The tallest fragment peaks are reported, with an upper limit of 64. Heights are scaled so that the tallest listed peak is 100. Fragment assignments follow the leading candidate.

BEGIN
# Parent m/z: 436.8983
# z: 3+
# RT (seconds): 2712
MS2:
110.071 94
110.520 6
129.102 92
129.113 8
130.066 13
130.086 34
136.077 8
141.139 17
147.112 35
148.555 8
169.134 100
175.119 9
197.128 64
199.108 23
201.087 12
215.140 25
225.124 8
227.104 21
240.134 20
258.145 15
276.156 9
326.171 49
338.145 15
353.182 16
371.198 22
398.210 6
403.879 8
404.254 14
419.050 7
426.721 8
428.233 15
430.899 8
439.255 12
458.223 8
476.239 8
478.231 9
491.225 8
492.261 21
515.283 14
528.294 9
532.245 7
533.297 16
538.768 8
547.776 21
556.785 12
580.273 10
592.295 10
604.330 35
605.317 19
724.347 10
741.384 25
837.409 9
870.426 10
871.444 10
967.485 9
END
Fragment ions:
m/z 169.13: a2
m/z 110.07: H immonium
m/z 129.10: y1-18
m/z 197.13: b2
m/z 326.17: b3
m/z 147.11: y1
m/z 604.33: y5
m/z 130.09: y1-17
m/z 741.38: y6
m/z 371.20: y6^2
m/z 547.78: y9-18^2
m/z 492.26: y8^2
m/z 533.30: y4
m/z 353.18: b6^2
m/z 258.15: y2-18
m/z 338.15: internal-EHA
m/z 515.28: y4-18
m/z 404.25: y3
m/z 130.07: y2-17^2
m/z 439.26: b4
m/z 201.09: internal-AE
m/z 556.79: y9^2
m/z 592.30: y10^2
m/z 870.43: y7
m/z 276.16: y2
m/z 458.22: internal-AEKE
m/z 430.90: parent-18^3
ID: (+26)-VAEIEHAEKEK
Conf.: 85%
Error: +0.7 ppm; Intensity explained: 71%; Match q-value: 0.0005; Taxon: Mus musculus; Residues the ladder does not order: none

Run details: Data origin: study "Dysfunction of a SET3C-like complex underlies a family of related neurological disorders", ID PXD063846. Sample origin: Mus musculus. Conditions of this sample: strain: Flp-In T-REx 293; material: cells; genotype: TBLR1 knockout; treatment: bait: wild-type TBLR1-mCherry. Cleaved with trypsin. Fragmentation used: HCD.